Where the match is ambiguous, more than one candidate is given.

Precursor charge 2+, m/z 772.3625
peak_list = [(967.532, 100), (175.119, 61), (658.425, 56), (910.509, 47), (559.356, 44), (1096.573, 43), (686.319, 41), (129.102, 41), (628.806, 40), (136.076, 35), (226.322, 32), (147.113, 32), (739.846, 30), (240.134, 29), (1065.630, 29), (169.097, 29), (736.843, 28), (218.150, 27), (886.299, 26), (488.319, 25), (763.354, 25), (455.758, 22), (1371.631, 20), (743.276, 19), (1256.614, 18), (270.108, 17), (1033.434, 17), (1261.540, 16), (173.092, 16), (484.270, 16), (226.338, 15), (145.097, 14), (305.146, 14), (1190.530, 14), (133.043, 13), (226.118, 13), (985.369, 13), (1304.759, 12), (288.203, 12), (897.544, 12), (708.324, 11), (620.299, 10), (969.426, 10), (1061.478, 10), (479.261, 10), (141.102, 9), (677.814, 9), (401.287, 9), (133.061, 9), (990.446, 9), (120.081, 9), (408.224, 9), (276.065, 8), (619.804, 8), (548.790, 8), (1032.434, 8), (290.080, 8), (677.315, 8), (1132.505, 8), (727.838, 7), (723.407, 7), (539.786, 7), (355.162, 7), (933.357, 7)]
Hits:
  ATDC[Carbamidomethyl]EGHDVASLLR | almost certain, 99%
Modified residues: carbamidomethylation on C4
Elemental formula: C62H102N20O24S
Monoisotopic mass: 1542.7097 Da
Explained intensity: 58%
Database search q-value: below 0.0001
Protein: Hexokinase-1 (Hk1, P05708)
Position in protein: 625-638
Taxon: Rattus norvegicus
Precursor neutral mass: 1542.710 Da
Matched peaks:
mz,ion
133.04,imm(C(cam))
145.10,a2
173.09,b2
175.12,y1
270.11,b3-H2O
276.07,DC[Carbamidomethyl] internal
288.20,y2
290.08,C[Carbamidomethyl]E internal
401.29,y3
455.76,y8(2+)
484.27,y9(2+)
488.32,y4
539.79,y10-H2O(2+)
548.79,y10(2+)
559.36,y5
619.80,y11-H2O(2+)
628.81,y11(2+)
658.43,y6
677.32,y12-H2O(2+)
677.81,y12-H2O(2+)+i
686.32,y12(2+)
727.84,y13-H2O(2+)
736.84,y13(2+)
763.35,p-H2O(2+)
886.30,b8
910.51,y8
967.53,y9
985.37,b9
1096.57,y10
1256.61,y11
1371.63,y12

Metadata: organism=Rattus norvegicus. Recorded for this sample: strain: Brown Norway; material: visual cortex. Proteins were cut into peptides with trypsin. Which instrument? Orbitrap Exploris 480.